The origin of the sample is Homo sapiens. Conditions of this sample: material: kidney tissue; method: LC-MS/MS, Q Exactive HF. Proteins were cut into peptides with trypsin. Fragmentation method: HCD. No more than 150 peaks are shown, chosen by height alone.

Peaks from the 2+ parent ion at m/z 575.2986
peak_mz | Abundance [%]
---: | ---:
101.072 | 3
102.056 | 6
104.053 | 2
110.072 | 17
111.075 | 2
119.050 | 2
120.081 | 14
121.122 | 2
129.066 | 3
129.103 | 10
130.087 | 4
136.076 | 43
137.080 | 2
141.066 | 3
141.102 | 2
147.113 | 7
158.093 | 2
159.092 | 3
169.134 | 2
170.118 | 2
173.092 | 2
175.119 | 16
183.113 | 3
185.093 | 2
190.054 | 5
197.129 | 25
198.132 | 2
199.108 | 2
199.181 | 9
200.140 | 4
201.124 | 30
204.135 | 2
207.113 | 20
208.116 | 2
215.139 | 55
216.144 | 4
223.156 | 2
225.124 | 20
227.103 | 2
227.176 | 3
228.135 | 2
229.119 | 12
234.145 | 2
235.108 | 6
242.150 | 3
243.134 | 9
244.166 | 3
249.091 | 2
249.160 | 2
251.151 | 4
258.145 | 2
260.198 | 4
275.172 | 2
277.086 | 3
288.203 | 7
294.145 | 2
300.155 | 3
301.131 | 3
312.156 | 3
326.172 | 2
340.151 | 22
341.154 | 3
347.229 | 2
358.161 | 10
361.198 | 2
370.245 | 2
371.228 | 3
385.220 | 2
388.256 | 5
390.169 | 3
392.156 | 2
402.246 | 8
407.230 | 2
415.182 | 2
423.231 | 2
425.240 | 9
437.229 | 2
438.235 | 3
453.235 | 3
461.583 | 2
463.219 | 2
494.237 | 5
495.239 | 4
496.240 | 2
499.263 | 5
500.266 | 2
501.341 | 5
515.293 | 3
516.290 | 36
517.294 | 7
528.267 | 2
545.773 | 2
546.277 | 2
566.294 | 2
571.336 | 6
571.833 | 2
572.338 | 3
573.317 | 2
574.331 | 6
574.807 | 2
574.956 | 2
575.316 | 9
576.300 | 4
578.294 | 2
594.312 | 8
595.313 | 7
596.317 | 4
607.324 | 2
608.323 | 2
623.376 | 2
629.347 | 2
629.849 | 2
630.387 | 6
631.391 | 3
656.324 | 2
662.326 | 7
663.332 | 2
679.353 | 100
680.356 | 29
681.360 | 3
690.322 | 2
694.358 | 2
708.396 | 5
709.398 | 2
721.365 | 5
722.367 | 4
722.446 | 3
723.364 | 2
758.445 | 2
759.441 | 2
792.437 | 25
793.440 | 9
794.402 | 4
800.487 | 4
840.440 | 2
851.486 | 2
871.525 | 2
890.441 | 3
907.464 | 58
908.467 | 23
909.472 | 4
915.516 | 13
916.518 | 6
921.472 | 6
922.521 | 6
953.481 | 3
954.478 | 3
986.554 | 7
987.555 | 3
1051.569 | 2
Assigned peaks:
- 175.119: y(1)
- 288.203: y(2)
- 402.246: y(3)
- 516.290: y(4)
- 679.353: y(5)
- 792.437: y(6)
- 907.464: y(7)
- 243.134: b(2)
- 358.161: b(3)
- 158.093: y(1)-NH3
- 385.220: y(3)-NH3
- 499.263: y(4)-NH3
- 662.326: y(5)-NH3
- 890.441: y(7)-NH3
- 225.124: b(2)-H2O
- 340.151: b(3)-H2O
- 453.235: b(4)-H2O
- 102.056: a(1)
- 215.139: a(2)
- 566.294: p-H2O 2+
- 200.140: NL-CO internal
- 201.124: LD-CO internal
- 228.135: NL internal
- 229.119: LD internal
- 392.156: YNN internal
- 136.076: immonium Y
- 137.080: immonium Y isotope
- 216.144: a(2) isotope
- 341.154: b(3)-H2O isotope
- 500.266: y(4)-NH3 isotope
- 517.294: y(4) isotope
- 663.332: y(5)-NH3 isotope
- 680.356: y(5) isotope
- 681.360: y(5) 2nd isotope
- 793.440: y(6) isotope
- 908.467: y(7) isotope
- 909.472: y(7) 2nd isotope
Peptide call: ELDIYNNLR
Posterior probability: 99%
Theoretical neutral mass: 1148.5826 Da; Precursor error: +0.1 ppm; Matched intensity: 57%; Cleavages seen: 7 of 8; Protein match: B-cell lymphoma 3 protein (BCL3, P20749); Residues: 164-172; Organism: Homo sapiens; Precursor neutral mass: 1148.583 Da; Stretches of unproven order: E1-L2